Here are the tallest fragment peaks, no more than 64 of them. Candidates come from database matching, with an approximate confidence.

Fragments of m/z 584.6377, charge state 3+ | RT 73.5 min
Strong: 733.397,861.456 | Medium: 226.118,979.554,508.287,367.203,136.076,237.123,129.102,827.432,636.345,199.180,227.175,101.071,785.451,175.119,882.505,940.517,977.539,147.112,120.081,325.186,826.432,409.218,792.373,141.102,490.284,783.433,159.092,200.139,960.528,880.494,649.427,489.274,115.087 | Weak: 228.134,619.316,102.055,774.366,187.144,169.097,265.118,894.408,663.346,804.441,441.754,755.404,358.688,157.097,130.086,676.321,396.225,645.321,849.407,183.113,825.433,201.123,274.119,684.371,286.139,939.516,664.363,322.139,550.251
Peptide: TYGVELEVGAPQVAYR (99%)
Mods: none; Elemental formula: C79H122N20O25; Monoisotopic mass: 1750.8890 Da; Intensity explained: 58%; Backbone bonds with an ion: 11 of 15; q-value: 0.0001; From protein: Elongation factor G 2 (fusA2, Q9KPM5); Residues: 466-481; Observed mass: 1750.891 Da; Order taken from the database: T1-Y2, V4-E5, L6-E7, A14-Y15
Peak annotations:
imm(Q): 101.071
imm(E): 102.055
GV-CO internal: 129.102
imm(Y): 136.076
AP-CO internal: 141.102
GV internal: 157.097
AP internal: 169.097
y1: 175.119
QV-CO internal: 200.139
PQ internal: 226.118
QV internal: 228.134
a2: 237.123
b2: 265.118
GVE internal: 286.139
b3: 322.139
PQV internal: 325.186
y6-NH3(2+): 358.688
y6(2+): 367.203
APQV internal: 396.225
y3: 409.218
y4: 508.287
b5: 550.251
y5-NH3: 619.316
y5: 636.345
b6-H2O: 645.321
y6: 733.397
b7-H2O: 774.366
b7: 792.373
y7: 804.441
y8: 861.456
y9: 960.528

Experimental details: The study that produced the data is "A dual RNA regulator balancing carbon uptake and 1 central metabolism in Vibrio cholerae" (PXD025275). The material is from Vibrio cholerae O1 biovar El Tor str. N16961. Sample conditions: material: cell lysate immunoprecipitate; genotype: wild type with empty vector control; treatment: anti-FLAG pull-down; medium: LB; time: mid-log phase. Digest: trypsin. Instrument: Q Exactive Plus, HCD.